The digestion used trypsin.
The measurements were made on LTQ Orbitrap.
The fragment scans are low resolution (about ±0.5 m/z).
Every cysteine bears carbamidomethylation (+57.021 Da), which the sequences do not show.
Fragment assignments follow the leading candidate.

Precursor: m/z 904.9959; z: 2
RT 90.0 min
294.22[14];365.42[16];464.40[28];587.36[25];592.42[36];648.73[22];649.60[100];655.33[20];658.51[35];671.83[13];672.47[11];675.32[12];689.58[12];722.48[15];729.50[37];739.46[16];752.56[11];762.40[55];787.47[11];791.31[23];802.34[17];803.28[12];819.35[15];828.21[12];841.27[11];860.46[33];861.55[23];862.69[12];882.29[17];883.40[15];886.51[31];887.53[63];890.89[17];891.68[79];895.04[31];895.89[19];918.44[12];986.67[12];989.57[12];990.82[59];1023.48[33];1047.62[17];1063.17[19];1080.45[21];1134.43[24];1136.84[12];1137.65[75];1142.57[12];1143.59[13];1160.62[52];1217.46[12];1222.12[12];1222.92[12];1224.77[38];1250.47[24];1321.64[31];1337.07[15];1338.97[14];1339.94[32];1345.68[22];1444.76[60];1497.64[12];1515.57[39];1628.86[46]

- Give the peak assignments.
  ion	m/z
y2	294.22
y3	365.42
y4	464.40
y5	592.42
y6	649.60
b6-17	655.33
b6	672.47
y7	762.40
a7	791.31
b7-17	802.34
b7	819.35
y8	891.68
b8	918.44
y9	990.82
b9	1047.62
y10	1137.65
b10-18	1142.57
b10-17	1143.59
b10	1160.62
b11	1217.46
y11	1224.77
y12	1339.94
b12	1345.68
b13	1444.76
b14	1515.57
b15	1628.86

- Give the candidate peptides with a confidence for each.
  LENIDSFVELGQVALR(+6)
Confidence: 0.99